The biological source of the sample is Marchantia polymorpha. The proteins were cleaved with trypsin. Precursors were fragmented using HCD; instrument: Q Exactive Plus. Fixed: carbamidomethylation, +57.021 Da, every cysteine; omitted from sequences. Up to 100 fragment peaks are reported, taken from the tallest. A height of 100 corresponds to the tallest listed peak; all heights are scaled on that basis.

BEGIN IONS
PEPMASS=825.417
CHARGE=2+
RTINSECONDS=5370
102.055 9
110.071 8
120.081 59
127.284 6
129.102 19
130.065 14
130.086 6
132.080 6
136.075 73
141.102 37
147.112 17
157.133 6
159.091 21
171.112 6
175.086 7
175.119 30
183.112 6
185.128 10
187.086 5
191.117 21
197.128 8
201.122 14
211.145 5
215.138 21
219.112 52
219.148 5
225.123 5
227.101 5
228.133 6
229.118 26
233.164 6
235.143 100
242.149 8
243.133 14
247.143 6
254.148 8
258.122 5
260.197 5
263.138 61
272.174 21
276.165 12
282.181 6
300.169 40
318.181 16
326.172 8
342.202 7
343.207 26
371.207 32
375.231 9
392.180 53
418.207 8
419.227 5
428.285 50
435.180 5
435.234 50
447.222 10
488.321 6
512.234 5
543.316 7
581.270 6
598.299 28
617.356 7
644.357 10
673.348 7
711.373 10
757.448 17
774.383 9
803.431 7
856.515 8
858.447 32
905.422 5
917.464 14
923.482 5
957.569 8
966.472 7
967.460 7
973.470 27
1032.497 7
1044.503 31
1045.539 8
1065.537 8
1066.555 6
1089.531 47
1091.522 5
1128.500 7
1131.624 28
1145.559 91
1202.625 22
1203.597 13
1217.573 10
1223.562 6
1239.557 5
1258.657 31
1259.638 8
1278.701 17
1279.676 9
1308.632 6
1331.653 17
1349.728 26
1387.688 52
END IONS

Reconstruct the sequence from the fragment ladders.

A precursor at m/z 825.417 with charge 2+ means a neutral mass of 1648.819 Da.

The y-ion series, read from the C-terminus, with a start of 19.018 (water plus a proton):
y1 175.119: +156.101 = R
y3 435.234: +260.115 = a gap that fits L/I + M(+15.99), or P + Y (order open)
y4 598.299: +163.065 = Y
y5 711.373: +113.074 = L/I
y6 858.447: +147.074 = F
y7 973.470: +115.023 = D
y8 1044.503: +71.033 = A
y9 1145.559: +101.056 = T
y10 1258.657: +113.098 = L/I
y11 1387.688: +129.031 = E
Subtracting the last y ion from MH+: 262.14 = a gap that fits V + Y (order open)

The b ions, taken from the N-terminus, build up from a proton (1.007):
b2 263.138: +262.131 = a gap that fits V + Y (order open)
b3 392.180: +129.042 = E

That gives <262.131>ELTADFLY<260.115>R; these steps do not settle the rest. L = Leu or Ile.

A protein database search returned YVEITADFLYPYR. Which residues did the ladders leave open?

The gap of 262.131 is YV, calculated 262.132.
The gap of 260.115 is PY, calculated 260.116.
Peptide mass: 1648.814 Da (calculated).

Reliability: 99%
Fragment matches: y1 175.119, y3 435.234, y4 598.299, y5 711.373, y6 858.447, y7 973.470, y8 1044.503, y9 1145.559, y10 1258.657, y11 1387.688, b2 263.138, b3 392.180, y3-NH3 418.207, y4-NH3 581.270, a2 235.143, internal IT-H2O 197.128, internal VE-CO 201.122, internal IT 215.138, internal EI-H2O 225.123, internal VE 229.118, internal EI 243.133, internal VEI 342.202, internal ADFL 447.222, immonium E 102.055, immonium F 120.081, immonium Y 136.075